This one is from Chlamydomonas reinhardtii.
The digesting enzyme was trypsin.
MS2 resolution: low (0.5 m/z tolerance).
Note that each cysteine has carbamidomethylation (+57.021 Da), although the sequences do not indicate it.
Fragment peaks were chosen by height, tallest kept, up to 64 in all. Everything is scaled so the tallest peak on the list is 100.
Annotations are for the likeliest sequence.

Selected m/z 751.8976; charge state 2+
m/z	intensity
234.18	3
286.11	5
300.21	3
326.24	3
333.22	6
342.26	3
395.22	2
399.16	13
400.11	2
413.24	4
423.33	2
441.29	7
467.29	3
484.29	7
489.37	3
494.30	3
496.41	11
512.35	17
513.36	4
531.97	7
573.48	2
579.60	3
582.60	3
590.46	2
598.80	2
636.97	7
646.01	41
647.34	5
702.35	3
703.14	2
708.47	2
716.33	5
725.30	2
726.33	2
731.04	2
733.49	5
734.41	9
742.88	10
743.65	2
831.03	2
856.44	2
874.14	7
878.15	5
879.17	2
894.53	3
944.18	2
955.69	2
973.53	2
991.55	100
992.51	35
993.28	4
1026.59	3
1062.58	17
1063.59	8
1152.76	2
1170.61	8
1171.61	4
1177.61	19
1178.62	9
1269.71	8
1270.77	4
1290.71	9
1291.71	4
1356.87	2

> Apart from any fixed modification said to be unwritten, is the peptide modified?
None.

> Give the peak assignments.
234.18 = y2; 333.22 = y3; 489.37 = y5; 590.46 = y6; 647.34 = y7; 734.41 = y8; 894.53 = y9; 991.55 = y10; 496.41 = y10²⁺; 1062.58 = y11; 531.97 = y11²⁺; 1177.61 = y12; 1290.71 = y13; 646.01 = y13²⁺; 702.35 = y14²⁺; 326.24 = b3; 441.29 = b4; 512.35 = b5; 856.44 = b8; 1170.61 = b12; 1269.71 = b13; 973.53 = y10-H2O; 423.33 = b4-H2O; 494.30 = b5-H2O; 413.24 = a4; 484.29 = a5; 742.88 = parent-H2O²⁺; 513.36 = b5 13C; 992.51 = y10 13C; 1063.59 = y11 13C; 1171.61 = b12 13C; 1178.62 = y12 13C; 1270.77 = b13 13C; 1291.71 = y13 13C

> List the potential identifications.
VLLDAPCSGTGVVSK - 99%

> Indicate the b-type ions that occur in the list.
b3, b4, b5, b8, b12 and b13.

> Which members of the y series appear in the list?
y2, y3, y5, y6, y7, y8, y9, y10, y11, y12, y13 and y14.

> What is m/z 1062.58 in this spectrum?
The ion y11 gives the peak at m/z 1062.58; it corresponds to the last 11 residues (APCSGTGVVSK), charge 1+.